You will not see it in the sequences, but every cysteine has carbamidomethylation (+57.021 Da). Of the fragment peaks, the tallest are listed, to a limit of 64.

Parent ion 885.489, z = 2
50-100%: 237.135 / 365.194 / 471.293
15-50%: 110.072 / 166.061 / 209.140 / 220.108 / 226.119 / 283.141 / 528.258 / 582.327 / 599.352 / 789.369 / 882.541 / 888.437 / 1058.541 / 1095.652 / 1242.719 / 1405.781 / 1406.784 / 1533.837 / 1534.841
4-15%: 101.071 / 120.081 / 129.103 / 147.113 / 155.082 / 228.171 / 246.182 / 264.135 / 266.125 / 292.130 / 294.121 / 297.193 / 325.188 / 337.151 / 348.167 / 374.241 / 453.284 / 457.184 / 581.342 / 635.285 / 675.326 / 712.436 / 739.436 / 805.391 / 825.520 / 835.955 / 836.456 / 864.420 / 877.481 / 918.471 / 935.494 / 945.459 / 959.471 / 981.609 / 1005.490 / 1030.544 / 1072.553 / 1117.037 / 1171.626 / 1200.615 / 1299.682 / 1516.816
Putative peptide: no peptide assigned

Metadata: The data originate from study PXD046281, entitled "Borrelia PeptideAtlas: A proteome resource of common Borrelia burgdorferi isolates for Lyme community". Source species: Borreliella burgdorferi. Conditions of this sample: run type: fraction series; strain: B31-5A4; extract: total proteome, high pH reversed-phase fractionation; fraction: fraction 3.